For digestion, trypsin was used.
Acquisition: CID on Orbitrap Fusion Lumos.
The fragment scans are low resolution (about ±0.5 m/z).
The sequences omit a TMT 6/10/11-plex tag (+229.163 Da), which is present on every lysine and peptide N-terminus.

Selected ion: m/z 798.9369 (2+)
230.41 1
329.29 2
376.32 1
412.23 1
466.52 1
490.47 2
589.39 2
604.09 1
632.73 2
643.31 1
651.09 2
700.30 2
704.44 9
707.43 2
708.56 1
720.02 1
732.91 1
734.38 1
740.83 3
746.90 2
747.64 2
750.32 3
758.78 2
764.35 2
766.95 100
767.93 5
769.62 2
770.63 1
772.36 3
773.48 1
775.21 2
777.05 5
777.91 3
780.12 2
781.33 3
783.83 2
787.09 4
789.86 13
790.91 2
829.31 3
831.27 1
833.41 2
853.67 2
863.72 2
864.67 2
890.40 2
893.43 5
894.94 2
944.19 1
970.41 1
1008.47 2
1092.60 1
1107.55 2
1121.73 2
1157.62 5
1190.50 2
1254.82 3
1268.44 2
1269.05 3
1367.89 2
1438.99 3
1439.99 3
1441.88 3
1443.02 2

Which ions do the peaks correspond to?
[(707.43, "y4"), (764.35, "y5"), (893.43, "y6"), (1254.82, "y9"), (589.39, "b3"), (704.44, "b4"), (890.40, "b6"), (789.86, "precursor-H2O^2")]

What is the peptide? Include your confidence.
IFVDEGPSM[+15.9949]K (confidence 0.99)

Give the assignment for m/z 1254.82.
You are looking at y9 at m/z 1254.82, which corresponds to the last 9 residues (FVDEGPSMK), charge 1+.

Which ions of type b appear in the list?
b3, b4 and b6.

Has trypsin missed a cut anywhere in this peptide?
Count: 0.